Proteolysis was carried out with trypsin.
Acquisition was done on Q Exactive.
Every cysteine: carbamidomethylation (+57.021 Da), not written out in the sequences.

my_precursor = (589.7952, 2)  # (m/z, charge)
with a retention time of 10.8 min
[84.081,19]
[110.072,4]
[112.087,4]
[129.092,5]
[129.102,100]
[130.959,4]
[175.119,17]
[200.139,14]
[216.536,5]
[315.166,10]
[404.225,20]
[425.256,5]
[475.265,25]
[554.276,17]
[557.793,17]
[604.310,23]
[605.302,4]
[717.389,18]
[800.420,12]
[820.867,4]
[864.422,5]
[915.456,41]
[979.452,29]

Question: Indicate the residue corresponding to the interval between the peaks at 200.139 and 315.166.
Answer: For a gap of 115.027, the match is aspartate (D), with residue mass 115.027.

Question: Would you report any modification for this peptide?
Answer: Affirmative: oxidation on M4.

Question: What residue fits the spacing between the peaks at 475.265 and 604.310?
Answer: For a gap of 129.045, the match is glutamate (E), with residue mass 129.043.

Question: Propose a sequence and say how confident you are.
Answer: AKDM[Oxidation]LEAGATR (almost certain, 99%)

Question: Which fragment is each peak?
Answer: 84.08 (immonium K-NH3), 112.09 (immonium R-NH3), 175.12 (y1), 200.14 (b2), 315.17 (b3), 404.23 (y4), 475.27 (y5), 554.28 (y10 2+), 557.79 (precursor-CH4SO 2+), 604.31 (y6), 717.39 (y7), 864.42 (y8), 915.46 (y9-CH4SO), 979.45 (y9)

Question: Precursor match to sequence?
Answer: theoretical_mz=589.7953; error=-0.2 ppm.